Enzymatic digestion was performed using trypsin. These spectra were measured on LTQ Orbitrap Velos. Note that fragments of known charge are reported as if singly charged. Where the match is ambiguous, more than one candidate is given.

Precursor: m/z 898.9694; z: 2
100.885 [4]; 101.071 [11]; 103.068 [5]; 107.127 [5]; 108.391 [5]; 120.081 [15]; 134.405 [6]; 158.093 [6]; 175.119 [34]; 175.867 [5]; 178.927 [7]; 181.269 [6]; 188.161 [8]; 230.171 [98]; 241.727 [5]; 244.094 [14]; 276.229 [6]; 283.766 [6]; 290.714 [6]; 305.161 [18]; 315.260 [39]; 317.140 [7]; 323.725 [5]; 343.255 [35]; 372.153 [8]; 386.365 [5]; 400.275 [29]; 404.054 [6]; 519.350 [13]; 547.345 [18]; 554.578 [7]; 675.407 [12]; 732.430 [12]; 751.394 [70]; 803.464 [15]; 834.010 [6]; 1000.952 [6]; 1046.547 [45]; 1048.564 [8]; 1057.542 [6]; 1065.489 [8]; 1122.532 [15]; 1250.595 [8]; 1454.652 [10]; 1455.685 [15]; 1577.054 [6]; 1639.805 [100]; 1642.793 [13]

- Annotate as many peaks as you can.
  230.171 [cleaved tag], 751.394 [y(6)], 1046.547 [b(8)], 315.260 [a(1)], 343.255 [b(1)], 175.119 [y(1)], 400.275 [b(2)], 305.161 [y(2)-17], 547.345 [b(3)], 1122.532 [y(10)], 803.464 [b(6)], 120.081 [imm F], 244.094 [QD internal], 519.350 [a(3)], 675.407 [b(4)], 732.430 [b(5)], 101.071 [imm Q], 1250.595 [y(11)], 372.153 [GAQD internal], 158.093 [y(1)-17]

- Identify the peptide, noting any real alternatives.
  [TMT6plex]-LGFQGAQDLANMFR (very strong, 99%)

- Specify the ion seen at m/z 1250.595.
  m/z 1250.595 represents y(11), namely the last 11 residues (QGAQDLANMFR), charge 1+.

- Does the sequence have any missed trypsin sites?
  None were missed.

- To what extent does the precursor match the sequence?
  The expected m/z is 898.9694, making the error 0.0 ppm.